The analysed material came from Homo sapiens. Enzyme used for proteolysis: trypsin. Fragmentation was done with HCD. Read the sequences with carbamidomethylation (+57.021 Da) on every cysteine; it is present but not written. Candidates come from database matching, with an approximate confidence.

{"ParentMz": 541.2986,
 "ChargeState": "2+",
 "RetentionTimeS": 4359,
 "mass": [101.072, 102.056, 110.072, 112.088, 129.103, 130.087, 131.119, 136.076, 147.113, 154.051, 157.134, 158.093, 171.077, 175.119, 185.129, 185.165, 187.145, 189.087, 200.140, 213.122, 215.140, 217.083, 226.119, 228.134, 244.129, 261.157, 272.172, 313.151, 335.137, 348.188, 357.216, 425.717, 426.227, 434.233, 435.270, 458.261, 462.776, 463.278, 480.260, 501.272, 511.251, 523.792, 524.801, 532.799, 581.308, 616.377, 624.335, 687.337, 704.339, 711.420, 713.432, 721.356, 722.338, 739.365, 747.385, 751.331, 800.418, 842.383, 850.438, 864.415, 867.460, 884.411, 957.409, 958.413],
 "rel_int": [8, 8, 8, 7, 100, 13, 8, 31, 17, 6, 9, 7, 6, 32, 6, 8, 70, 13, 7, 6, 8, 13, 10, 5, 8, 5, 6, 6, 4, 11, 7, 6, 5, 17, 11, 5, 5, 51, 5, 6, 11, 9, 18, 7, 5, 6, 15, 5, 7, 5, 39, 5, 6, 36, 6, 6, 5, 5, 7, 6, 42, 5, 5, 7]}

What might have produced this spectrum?
TLKDLYSNK 0.99

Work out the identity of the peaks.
[(147.113, "y1 +K"), (261.157, "y2 +N"), (348.188, "y3 +S"), (511.251, "y4 +Y"), (624.335, "y5 +L"), (739.365, "y6 +D"), (867.460, "y7 +K"), (434.233, "y7++"), (215.140, "b2 +TL"), (458.261, "b4 +KD"), (129.103, "y1-H2O"), (130.087, "y1-NH3"), (244.129, "y2-NH3"), (721.356, "y6-H2O"), (722.338, "y6-NH3"), (850.438, "y7-NH3"), (425.717, "y7-NH3++"), (187.145, "a2"), (357.216, "int LKD"), (136.076, "imm(Y)")]

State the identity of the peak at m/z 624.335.
m/z 624.335 is due to y5, that is, the last 5 residues (LYSNK), charge 1+.